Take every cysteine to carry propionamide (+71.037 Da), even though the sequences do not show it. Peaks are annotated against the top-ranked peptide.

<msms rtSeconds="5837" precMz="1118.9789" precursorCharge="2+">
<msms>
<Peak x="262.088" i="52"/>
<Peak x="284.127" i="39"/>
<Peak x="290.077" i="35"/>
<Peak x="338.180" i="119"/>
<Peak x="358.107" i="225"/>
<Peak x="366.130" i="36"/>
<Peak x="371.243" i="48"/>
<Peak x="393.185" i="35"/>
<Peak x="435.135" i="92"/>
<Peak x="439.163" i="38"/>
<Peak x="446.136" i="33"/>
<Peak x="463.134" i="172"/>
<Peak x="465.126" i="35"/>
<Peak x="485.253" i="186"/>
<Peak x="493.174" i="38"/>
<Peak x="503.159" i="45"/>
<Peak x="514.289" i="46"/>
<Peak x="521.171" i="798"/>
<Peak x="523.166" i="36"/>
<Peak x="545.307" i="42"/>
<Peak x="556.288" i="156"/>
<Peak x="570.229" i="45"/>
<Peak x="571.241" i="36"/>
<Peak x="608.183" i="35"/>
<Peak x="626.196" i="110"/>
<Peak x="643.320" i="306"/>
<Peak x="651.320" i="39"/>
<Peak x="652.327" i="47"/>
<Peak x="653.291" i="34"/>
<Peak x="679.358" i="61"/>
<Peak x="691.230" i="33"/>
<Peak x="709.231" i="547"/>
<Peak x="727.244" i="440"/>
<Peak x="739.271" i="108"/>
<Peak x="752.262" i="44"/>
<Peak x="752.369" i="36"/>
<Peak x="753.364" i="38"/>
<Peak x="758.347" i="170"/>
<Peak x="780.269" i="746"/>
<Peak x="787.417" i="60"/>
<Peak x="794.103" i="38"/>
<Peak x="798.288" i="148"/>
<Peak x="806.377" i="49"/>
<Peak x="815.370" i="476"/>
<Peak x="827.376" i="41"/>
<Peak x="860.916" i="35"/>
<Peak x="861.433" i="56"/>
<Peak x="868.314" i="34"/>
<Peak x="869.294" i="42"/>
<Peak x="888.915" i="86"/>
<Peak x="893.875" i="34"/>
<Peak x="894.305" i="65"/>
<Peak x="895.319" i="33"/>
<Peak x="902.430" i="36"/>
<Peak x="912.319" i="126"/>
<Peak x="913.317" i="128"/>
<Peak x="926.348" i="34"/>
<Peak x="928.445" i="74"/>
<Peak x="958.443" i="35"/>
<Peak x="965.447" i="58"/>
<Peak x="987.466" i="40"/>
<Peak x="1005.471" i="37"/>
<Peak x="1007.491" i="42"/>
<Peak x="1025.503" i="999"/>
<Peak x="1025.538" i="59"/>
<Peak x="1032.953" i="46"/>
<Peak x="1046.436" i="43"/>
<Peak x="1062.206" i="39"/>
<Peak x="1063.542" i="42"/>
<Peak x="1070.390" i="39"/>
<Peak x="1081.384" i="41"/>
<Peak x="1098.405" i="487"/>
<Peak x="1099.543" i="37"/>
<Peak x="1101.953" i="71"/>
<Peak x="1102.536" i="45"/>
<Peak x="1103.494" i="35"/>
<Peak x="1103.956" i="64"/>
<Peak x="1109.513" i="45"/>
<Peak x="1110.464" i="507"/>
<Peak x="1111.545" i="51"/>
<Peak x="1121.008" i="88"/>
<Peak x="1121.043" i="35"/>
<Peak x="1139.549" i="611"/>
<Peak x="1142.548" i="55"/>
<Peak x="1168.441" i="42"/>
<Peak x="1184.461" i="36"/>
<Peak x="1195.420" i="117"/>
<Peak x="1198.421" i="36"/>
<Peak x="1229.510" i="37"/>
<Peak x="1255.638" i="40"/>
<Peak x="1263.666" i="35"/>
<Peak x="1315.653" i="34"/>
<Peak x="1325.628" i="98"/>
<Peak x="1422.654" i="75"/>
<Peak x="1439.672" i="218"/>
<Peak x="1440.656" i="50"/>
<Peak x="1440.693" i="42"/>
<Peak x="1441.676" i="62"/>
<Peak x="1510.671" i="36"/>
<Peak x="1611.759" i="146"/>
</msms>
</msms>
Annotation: 338.180: y2, 485.253: y3, 556.288: y4, 643.320: y5, 758.347: y6, 815.370: y7, 928.445: y8, 1025.503: y9, 1139.549: y10, 1325.628: y11, 1439.672: y12, 1611.759: y14, 806.377: y14^2, 463.134: b3, 626.196: b4, 727.244: b5, 798.288: b6, 912.319: b7, 1098.405: b8, 1007.491: y9-H2O, 1422.654: y12-NH3, 608.183: b4-H2O, 709.231: b5-H2O, 780.269: b6-H2O, 894.305: b7-H2O, 1081.384: b8-NH3, 1195.420: b9-NH3, 435.135: a3, 1110.464: precursor-NH3^2, 439.163: int. CYT, 913.317: b7+i
Likeliest peptide: (ac)-MDCYTANWNPLGDSAFYR 99%
Modifications: acetylation on the N-terminus; Chemical formula: C99H137N25O31S2; Monoisotopic mass: 2235.9354 Da; Precursor mass error: +3.5 ppm; Share of listed intensity explained: 65%; Protein match: Vacuolar protein sorting-associated protein 16 homolog (VPS16, Q9H269); Protein positions: 1-18; Species: Homo sapiens; Precursor neutral mass: 2235.943 Da; Order not fixed by the main ion series: M1-C3, Y17-R18

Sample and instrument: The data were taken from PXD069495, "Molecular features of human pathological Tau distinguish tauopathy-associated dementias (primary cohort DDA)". Sample species: Homo sapiens. Recorded for this sample: material: cerebral cortex; clinical group: Alzheimer disease; extract: sarkosyl-insoluble fraction. The peptides come from proteins digested with trypsin. Spectrometer: timsTOF Pro.